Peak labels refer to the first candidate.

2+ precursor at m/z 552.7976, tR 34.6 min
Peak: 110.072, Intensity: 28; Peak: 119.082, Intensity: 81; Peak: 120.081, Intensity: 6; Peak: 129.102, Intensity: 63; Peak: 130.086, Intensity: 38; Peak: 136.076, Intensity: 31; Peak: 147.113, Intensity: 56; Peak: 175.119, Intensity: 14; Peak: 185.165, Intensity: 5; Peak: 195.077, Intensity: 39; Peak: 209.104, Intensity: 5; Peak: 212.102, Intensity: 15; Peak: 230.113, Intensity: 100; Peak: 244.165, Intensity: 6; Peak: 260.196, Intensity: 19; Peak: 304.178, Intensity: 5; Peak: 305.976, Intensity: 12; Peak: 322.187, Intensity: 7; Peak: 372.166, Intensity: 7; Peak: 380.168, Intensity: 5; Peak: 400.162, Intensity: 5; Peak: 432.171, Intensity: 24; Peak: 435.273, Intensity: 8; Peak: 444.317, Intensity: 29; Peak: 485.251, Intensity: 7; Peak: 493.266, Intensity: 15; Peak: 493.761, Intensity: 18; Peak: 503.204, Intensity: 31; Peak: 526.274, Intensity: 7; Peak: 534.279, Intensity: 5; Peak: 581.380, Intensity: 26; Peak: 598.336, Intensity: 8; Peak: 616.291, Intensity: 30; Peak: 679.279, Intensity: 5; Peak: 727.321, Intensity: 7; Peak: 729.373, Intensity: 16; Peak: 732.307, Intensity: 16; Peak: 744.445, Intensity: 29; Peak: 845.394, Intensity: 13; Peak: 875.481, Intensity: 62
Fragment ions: imm. H (110.072), y1-18 (129.102), y1-17 (130.086), imm. Y (136.076), y1 (147.113), internal HA (209.104), b2-18 (212.102), b2 (230.113), y2 (260.196), internal HAL (322.187), internal YHA (372.166), internal MYH (432.171), internal HALL (435.273), y4 (444.317), internal YHAL (485.251), y8-17^2 (493.761), internal MYHA (503.204), y5 (581.380), b6 (732.307), y6 (744.445), b7 (845.394), y7 (875.481)
Rank 1: TQMYHALLK [very strong]
Mods: none
Theoretical neutral mass: 1103.5798 Da
Error: +0.8 ppm
Explained intensity: 70%
Backbone bonds with an ion: 7 of 8
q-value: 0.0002
Organism: Homo sapiens
Precursor neutral mass: 1103.581 Da

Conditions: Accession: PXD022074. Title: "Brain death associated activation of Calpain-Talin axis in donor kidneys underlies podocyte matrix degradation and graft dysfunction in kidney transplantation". Origin (species): Homo sapiens. The sample: run type: fraction series; material: kidney cortex biopsy, pooled; fraction: gel slice 06. Digestion was done with trypsin. What were the spectra measured on? Q Exactive HF.